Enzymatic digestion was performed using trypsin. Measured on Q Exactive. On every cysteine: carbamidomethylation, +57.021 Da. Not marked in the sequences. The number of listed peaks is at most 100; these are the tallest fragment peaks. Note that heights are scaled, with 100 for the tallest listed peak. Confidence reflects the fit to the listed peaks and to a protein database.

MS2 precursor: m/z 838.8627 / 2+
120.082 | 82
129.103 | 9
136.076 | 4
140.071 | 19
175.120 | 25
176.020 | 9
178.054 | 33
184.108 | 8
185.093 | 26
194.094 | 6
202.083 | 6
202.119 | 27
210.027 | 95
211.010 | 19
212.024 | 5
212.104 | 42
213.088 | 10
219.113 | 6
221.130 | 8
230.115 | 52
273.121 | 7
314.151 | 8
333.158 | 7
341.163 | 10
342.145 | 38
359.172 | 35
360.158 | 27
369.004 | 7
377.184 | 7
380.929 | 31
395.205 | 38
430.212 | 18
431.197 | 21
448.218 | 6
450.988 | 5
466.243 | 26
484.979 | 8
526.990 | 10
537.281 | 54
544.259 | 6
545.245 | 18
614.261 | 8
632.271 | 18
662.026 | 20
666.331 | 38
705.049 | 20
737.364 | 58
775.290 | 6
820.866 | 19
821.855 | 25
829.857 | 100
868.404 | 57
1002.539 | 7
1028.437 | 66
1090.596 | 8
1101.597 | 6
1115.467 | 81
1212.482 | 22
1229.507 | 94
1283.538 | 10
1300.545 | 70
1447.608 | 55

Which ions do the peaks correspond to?
175.120 = y1, 395.205 = y3, 466.243 = y4, 537.281 = y5, 666.331 = y6, 737.364 = y7, 868.404 = y8, 1028.437 = y9, 1115.467 = y10, 1229.507 = y11, 1300.545 = y12, 1447.608 = y13, 230.115 = b2, 377.184 = b3, 448.218 = b4, 1212.482 = y11-NH3, 212.104 = b2-H2O, 213.088 = b2-NH3, 359.172 = b3-H2O, 360.158 = b3-NH3, 430.212 = b4-H2O, 431.197 = b4-NH3, 544.259 = b5-H2O, 632.271 = b6-NH3, 202.119 = a2, 829.857 = precursor-H2O^2+, 202.083 = internal NS, 219.113 = internal FA, 273.121 = internal ANS, 333.158 = internal FAN, 120.082 = immonium F, 136.076 = immonium Y

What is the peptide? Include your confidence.
* QTFANSCMAEAAGYR (confidence 0.99)

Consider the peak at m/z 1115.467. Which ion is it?
The annotation at m/z 1115.467 is y10, which stands for the last 10 residues (SCMAEAAGYR), charge 1+.

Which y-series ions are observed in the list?
y1, y3, y4, y5, y6, y7, y8, y9, y10, y11, y12 and y13.

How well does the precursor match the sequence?
Compared with the calculated m/z (838.8614), the error amounts to +1.5 ppm.

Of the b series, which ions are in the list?
b2, b3 and b4.